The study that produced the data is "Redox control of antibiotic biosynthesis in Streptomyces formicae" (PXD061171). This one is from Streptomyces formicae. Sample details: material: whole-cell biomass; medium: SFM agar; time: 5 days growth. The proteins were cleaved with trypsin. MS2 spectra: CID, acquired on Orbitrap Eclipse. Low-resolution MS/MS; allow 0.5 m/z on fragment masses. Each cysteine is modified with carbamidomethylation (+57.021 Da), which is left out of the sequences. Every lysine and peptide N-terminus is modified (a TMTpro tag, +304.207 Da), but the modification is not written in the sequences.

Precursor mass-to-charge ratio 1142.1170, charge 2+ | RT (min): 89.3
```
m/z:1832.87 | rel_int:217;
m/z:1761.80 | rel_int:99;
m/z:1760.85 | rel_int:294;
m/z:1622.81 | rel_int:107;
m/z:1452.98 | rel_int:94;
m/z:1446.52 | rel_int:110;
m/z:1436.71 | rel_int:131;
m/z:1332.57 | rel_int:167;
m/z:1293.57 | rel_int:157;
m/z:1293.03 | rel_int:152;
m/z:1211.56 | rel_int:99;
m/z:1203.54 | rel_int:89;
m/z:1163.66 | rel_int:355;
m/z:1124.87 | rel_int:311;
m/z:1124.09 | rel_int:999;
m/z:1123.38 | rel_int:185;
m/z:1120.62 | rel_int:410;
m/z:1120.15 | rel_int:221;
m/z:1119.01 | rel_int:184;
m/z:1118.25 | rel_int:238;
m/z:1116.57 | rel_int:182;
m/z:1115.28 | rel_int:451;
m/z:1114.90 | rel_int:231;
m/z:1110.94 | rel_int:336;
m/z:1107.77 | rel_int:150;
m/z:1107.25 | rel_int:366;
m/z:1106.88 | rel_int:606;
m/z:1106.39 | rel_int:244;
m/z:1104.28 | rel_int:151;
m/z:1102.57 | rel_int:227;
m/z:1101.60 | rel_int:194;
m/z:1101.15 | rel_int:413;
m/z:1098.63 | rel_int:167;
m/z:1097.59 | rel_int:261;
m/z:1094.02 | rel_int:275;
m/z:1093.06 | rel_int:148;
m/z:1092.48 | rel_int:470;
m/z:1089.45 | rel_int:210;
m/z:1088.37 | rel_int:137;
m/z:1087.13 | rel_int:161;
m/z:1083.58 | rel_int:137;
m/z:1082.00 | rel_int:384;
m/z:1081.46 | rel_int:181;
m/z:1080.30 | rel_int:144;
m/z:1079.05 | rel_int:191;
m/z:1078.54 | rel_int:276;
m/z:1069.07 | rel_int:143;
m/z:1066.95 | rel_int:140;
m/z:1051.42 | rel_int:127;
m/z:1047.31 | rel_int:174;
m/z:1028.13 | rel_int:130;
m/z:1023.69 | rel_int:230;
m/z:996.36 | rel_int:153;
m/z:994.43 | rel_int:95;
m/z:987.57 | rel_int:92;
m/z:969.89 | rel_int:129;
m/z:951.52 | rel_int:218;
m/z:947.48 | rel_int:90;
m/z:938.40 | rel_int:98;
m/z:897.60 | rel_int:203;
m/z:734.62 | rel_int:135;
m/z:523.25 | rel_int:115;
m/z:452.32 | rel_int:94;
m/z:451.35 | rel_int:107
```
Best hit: FAPLNSWPDNASLDK (confidence 0.90)
Modified residues: only the fixed ones
Monoisotopic mass: 2282.2192 Da
Backbone bonds with an ion: 5 of 14
Taxon: Streptomyces formicae
Order not fixed by the main ion series: F1-A2, P3-N5, S6-W7, P8-D9, N10-D14
Identified fragments: {"451.35": "y1", "951.52": "y6", "1163.66": "y8", "1436.71": "y10", "1760.85": "y13", "523.25": "b2", "1120.62": "b7", "1332.57": "b9", "1832.87": "b14", "1102.57": "b7-H2O", "1761.80": "y13 isotope"}